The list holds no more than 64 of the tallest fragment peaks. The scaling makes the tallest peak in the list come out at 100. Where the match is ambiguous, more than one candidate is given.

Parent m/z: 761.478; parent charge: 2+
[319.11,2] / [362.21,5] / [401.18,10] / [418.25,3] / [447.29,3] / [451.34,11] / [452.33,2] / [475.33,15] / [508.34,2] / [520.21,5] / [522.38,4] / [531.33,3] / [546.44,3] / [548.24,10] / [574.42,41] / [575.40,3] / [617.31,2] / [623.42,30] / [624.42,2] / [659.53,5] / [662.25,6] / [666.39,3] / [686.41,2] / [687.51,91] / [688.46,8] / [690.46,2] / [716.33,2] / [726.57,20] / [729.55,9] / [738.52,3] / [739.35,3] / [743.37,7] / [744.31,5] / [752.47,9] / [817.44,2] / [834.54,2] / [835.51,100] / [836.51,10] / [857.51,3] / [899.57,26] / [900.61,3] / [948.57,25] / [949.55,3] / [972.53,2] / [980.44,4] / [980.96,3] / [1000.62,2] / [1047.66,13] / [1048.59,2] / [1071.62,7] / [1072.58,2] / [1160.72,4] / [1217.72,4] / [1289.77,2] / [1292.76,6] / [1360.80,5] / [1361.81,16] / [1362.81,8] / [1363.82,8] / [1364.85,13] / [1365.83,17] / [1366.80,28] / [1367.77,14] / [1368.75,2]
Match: (+304.21)-GLVIPDTAK(+304.21) (confident, 99%)
Monoisotopic mass: 1520.9423 Da
Share of listed intensity explained: 65%
Backbone bonds with an ion: 8 of 8
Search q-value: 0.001
From protein: Co-chaperonin GroES (groES, A0A291QE72)
Residues: 31-39
Species: Streptomyces formicae
Precursor neutral mass: 1520.941 Da
Peak identities:
  451.34 y(1)
  522.38 y(2)
  623.42 y(3)
  738.52 y(4)
  835.51 y(5)
  418.25 y(5)^2
  948.57 y(6)
  1047.66 y(7)
  1160.72 y(8)
  362.21 b(1)
  475.33 b(2)
  574.42 b(3)
  687.51 b(4)
  899.57 b(6)
  1000.62 b(7)
  1071.62 b(8)
  817.44 y(5)-H2O
  447.29 a(2)
  546.44 a(3)
  659.53 a(4)
  752.47 precursor-H2O^2
  452.33 y(1) M+1
  575.40 b(3) M+1
  624.42 y(3) M+1
  688.46 b(4) M+1
  836.51 y(5) M+1
  900.61 b(6) M+1
  949.55 y(6) M+1
  1048.59 y(7) M+1
  1072.58 b(8) M+1

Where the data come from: Species of origin: Streptomyces formicae. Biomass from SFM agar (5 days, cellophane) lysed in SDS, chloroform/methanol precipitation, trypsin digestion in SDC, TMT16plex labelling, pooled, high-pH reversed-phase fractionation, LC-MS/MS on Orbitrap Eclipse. The sample: material: whole-cell biomass; medium: SFM agar; time: 5 days growth. Peptides were produced with trypsin as the protease. MS2 spectra: CID, acquired on Orbitrap Eclipse. MS2 resolution: low (0.5 m/z tolerance).